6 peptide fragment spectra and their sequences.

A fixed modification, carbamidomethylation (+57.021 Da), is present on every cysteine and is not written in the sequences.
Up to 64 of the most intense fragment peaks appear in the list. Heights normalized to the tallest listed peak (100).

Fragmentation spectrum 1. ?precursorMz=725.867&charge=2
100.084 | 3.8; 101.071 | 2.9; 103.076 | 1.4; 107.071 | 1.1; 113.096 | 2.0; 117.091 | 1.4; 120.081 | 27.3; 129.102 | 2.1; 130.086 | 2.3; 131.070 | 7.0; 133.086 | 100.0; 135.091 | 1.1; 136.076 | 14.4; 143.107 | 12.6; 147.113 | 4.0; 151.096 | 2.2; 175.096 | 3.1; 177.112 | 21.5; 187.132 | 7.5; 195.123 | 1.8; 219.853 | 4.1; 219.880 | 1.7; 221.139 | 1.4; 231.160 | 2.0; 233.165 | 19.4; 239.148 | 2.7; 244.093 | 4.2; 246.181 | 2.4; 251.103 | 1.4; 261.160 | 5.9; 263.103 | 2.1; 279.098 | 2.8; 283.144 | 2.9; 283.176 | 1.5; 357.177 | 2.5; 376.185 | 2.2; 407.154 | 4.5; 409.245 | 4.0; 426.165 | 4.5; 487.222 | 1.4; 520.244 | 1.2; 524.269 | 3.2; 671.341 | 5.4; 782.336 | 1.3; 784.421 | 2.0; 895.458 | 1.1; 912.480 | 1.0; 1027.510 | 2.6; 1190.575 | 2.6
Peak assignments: y1+ at 147.113 | y2+ at 246.181 | y3+ at 409.245 | y4+ at 524.269 | y5+ at 671.341 | y6+ at 784.421 | y7+ at 912.480 | y8+ at 1027.510 | y9+ at 1190.575 | b2+ at 261.160 | y1-H2O+ at 129.102 | y1-NH3+ at 130.086 | y7-NH3+ at 895.458 | a2+ at 233.165 | internal DQI at 357.177 | internal IFD at 376.185 | internal YDQ at 407.154 | internal FYD at 426.165 | internal YDQI at 520.244 | imm(Q) at 101.071 | imm(F) at 120.081 | imm(Y) at 136.076
Rank 1: LFYDQIFDYVK
Confidence: confident
Runners-up: none

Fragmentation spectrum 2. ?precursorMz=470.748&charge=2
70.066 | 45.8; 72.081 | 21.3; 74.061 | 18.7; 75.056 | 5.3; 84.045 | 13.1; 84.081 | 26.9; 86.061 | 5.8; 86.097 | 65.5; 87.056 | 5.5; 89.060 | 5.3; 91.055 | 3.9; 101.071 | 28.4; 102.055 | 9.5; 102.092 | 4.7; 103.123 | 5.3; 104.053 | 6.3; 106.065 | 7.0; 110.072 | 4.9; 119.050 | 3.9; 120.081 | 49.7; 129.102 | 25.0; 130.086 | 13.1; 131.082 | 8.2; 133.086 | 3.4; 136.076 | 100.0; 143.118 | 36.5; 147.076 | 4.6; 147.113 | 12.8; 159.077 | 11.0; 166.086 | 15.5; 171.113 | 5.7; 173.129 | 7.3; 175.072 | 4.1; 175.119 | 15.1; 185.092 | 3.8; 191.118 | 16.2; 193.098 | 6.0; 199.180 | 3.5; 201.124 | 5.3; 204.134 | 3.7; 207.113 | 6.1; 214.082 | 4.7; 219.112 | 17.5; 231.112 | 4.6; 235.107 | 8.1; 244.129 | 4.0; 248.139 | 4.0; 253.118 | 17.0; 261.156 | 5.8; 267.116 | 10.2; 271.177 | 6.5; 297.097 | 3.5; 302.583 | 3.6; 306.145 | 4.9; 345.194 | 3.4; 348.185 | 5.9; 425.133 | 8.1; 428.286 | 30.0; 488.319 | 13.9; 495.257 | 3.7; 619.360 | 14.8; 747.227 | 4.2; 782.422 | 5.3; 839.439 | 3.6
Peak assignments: y1+ at 175.119 | y4+ at 488.319 | y5+ at 619.360 | y6+ at 782.422 | y7+ at 839.439 | b2+ at 159.077 | y2-NH3+ at 271.177 | a1+ at 74.061 | a2+ at 131.082 | imm(L/I) at 86.097 | imm(M) at 104.053 | imm(Y) at 136.076
Rank 1: TGYMSIIR
Confidence: confident
Runners-up: none

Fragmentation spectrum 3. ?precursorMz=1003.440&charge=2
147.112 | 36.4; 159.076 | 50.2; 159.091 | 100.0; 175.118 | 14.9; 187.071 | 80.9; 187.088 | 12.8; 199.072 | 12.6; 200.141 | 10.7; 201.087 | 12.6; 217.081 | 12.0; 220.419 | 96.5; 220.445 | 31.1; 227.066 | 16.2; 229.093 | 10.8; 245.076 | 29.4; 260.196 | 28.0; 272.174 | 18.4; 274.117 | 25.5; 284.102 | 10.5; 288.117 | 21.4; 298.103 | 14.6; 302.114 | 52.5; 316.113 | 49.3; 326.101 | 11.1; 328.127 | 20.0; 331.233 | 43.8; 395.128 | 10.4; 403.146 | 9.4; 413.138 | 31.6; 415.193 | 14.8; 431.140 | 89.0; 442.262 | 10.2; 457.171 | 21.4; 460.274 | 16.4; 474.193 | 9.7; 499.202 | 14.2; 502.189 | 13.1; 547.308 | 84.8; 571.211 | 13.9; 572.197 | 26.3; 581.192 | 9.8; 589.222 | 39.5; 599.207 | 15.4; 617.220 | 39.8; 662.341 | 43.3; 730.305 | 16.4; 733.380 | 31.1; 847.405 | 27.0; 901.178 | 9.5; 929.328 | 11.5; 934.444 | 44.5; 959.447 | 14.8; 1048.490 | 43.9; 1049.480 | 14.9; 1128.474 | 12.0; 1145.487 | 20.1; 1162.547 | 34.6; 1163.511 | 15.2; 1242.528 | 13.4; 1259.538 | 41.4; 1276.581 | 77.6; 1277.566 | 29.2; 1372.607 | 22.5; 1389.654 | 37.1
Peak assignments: y1+ at 147.112 | y2+ at 260.196 | y3+ at 331.233 | y4+ at 460.274 | y5+ at 547.308 | y6+ at 662.341 | y7+ at 733.380 | y8+ at 847.405 | y9+ at 934.444 | y10+ at 1048.490 | y11+ at 1162.547 | y12+ at 1276.581 | y13+ at 1389.654 | b2+ at 187.071 | b3+ at 316.113 | b4+ at 431.140 | b5+ at 617.220 | b6+ at 730.305 | y4-H2O+ at 442.262 | y12-NH3+ at 1259.538 | b3-H2O+ at 298.103 | b5-H2O+ at 599.207 | a2+ at 159.076 | a3+ at 288.117 | a4+ at 403.146 | a5+ at 589.222 | internal SE-H2O at 199.072 | internal AE at 201.087 | internal SE at 217.081 | internal ED-H2O at 227.066 | internal NN at 229.093 | internal ED at 245.076 | internal DW-CO at 274.117 | internal DW at 302.114 | internal AEDW at 502.189 | imm(W) at 159.091
Rank 1: DAEDWLNNNSNADSEALK
Confidence: confident
Runners-up: none

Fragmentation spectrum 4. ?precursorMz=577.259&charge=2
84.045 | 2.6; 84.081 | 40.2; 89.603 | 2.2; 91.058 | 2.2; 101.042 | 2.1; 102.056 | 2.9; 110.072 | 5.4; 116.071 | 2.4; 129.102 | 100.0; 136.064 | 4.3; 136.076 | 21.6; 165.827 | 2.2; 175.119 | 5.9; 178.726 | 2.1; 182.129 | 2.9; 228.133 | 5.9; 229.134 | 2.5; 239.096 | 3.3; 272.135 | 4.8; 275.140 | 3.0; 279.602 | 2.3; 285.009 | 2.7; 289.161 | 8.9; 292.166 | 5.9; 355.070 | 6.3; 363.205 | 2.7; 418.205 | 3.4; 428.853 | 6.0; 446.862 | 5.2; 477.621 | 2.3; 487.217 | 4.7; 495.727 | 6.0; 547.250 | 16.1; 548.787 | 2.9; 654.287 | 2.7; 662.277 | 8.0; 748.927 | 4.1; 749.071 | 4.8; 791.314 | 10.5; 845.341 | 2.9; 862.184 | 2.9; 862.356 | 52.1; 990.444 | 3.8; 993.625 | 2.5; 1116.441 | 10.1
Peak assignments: y1+ at 175.119 | y2+ at 289.161 | y3+ at 418.205 | y4+ at 547.250 | y5+ at 662.277 | y6+ at 791.314 | y7+ at 862.356 | y8+ at 990.444 | y8++ at 495.727 | b2+ at 292.166 | b3+ at 363.205 | y2-NH3+ at 272.135 | y7-NH3+ at 845.341 | y8-NH3++ at 487.217 | b2-NH3+ at 275.140 | imm(E-H2O) at 84.045 | imm(K-NH3) at 84.081 | imm(E) at 102.056 | imm(Y) at 136.076
Rank 1: YKAEDEENR
Confidence: confident
Runners-up: none

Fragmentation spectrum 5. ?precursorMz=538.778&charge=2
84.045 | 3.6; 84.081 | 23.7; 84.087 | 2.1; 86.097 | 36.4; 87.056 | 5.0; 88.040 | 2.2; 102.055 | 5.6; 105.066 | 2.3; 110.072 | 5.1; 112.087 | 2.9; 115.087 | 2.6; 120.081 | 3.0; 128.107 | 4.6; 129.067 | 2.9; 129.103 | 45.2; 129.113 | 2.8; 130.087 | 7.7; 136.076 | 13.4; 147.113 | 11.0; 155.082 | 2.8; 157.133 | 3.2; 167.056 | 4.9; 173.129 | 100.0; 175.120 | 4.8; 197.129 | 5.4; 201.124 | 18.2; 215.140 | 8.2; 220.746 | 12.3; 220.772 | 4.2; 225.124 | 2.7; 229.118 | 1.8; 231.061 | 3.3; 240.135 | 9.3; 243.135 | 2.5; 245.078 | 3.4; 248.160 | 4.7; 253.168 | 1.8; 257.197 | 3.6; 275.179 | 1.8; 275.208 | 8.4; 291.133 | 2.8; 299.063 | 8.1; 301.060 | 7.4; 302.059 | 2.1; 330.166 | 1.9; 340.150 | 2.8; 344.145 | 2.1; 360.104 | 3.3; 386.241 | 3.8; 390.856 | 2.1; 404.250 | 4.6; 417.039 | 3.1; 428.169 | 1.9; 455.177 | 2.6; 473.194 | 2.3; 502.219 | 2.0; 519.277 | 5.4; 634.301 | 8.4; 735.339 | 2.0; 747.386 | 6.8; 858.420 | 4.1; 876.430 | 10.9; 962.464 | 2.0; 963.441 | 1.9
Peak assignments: y1+ at 147.113 | y2+ at 275.208 | y3+ at 404.250 | y4+ at 519.277 | y5+ at 634.301 | y6+ at 747.386 | y7+ at 876.430 | b2+ at 201.124 | b3+ at 330.166 | y1-H2O+ at 129.103 | y1-NH3+ at 130.087 | y2-H2O+ at 257.197 | y3-H2O+ at 386.241 | y7-H2O+ at 858.420 | a2+ at 173.129 | internal IE-CO at 215.140 | internal IE-H2O at 225.124 | internal ID at 229.118 | internal DD at 231.061 | internal IE at 243.135 | internal DE at 245.078 | internal IDD at 344.145 | internal DDE at 360.104 | imm(E-H2O) at 84.045 | imm(K-NH3) at 84.081 | imm(L/I) at 86.097 | imm(D) at 88.040 | imm(E) at 102.055
Rank 1: SIEIDDEKK
Confidence: confident
Runners-up: none

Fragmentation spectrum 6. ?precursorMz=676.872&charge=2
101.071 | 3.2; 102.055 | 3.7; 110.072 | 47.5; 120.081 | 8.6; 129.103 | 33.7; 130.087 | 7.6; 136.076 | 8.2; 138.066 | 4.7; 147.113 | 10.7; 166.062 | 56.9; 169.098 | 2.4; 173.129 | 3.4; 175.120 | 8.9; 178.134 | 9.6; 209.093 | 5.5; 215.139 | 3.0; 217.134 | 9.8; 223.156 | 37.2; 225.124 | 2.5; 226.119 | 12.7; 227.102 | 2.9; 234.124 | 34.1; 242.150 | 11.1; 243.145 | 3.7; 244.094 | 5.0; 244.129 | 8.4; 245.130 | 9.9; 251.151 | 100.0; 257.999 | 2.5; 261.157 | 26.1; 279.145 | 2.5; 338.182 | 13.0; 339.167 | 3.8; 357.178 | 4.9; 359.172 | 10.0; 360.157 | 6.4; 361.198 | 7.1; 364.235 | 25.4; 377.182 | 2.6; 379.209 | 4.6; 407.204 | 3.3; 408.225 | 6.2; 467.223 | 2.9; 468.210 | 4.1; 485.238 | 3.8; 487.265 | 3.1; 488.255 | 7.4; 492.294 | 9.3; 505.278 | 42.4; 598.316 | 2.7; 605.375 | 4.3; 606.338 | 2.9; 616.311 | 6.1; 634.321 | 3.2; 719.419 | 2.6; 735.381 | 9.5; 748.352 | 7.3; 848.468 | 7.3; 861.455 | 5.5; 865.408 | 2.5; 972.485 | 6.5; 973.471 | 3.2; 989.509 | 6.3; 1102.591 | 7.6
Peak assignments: y1+ at 147.113 | y2+ at 261.157 | y3+ at 408.225 | y4+ at 505.278 | y5+ at 634.321 | y7+ at 861.455 | y8+ at 989.509 | y9+ at 1102.591 | b2+ at 251.151 | b3+ at 364.235 | b4+ at 492.294 | b5+ at 605.375 | b6+ at 719.419 | b7+ at 848.468 | y1-H2O+ at 129.103 | y1-NH3+ at 130.087 | y2-H2O+ at 243.145 | y2-NH3+ at 244.129 | y4-H2O+ at 487.265 | y4-NH3+ at 488.255 | y5-H2O+ at 616.311 | y8-NH3+ at 972.485 | a2+ at 223.156 | internal EP-H2O at 209.093 | internal PF-CO at 217.134 | internal EP at 227.102 | internal IQ at 242.150 | internal NE at 244.094 | internal PF at 245.130 | internal LNE-H2O at 339.167 | internal LNE at 357.178 | internal PFN at 359.172 | internal HIQ at 379.209 | internal QLNE at 485.238 | imm(Q) at 101.071 | imm(E) at 102.055 | imm(H) at 110.072 | imm(F) at 120.081
Rank 1: IHIQLNEPFNK
Confidence: confident
Runners-up: none

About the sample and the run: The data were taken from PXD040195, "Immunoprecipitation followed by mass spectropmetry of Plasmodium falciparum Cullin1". The sample material stems from Plasmodium falciparum 3D7. Conditions of this sample: material: parasite lysate (asexual erythrocytic stages); genotype: PfCullin-1 GFP knock-in; treatment: GFP-Trap immunoprecipitation; time: asynchronous culture; medium: RPMI 1640-albumax with human erythrocytes; extract: GFP-Trap eluate, in-gel tryptic digest. The enzyme used for digestion was trypsin. Fragment spectra were generated by HCD and measured on Q Exactive HF.